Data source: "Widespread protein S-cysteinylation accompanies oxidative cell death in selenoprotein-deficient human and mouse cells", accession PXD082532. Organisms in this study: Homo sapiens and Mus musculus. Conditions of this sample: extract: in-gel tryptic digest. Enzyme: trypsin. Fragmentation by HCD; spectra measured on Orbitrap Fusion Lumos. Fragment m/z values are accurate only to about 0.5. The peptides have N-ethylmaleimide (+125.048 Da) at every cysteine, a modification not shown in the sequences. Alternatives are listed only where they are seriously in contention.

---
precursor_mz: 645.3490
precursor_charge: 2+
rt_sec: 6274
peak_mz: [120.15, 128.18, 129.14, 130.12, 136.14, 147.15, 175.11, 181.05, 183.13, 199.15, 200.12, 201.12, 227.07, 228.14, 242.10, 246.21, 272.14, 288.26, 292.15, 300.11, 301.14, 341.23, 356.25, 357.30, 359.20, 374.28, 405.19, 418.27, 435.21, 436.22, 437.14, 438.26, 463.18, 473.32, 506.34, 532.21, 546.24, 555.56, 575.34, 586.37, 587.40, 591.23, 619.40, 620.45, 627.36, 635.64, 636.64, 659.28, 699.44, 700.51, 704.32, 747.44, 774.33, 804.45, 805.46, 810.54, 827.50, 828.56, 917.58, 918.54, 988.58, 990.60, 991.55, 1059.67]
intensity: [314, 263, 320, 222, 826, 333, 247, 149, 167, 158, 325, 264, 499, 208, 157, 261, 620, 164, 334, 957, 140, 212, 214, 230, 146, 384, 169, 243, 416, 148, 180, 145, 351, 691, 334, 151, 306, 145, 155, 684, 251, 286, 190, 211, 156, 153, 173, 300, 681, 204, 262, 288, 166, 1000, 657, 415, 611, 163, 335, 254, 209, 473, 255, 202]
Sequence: CAYQILVQVK (0.99)
Mods: only the fixed ones; Elemental formula: C59H96N14O16S; Calculated mass: 1288.6849 Da; Bonds covered: 8 of 9; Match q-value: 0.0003; Order taken from the database: C1-A2
Peaks accounted for:
  129.14 y1-H2O
  136.14 imm(Y)
  147.15 y1
  246.21 y2
  272.14 a2
  300.11 b2
  356.25 y3-H2O
  357.30 y3-NH3
  374.28 y3
  435.21 a3
  463.18 b3
  473.32 y4
  586.37 y5
  587.40 y5 M+1
  591.23 b4
  636.64 parent-H2O^2
  699.44 y6
  700.51 y6 M+1
  704.32 b5
  827.50 y7
  828.56 y7 M+1
  990.60 y8
  991.55 y8 M+1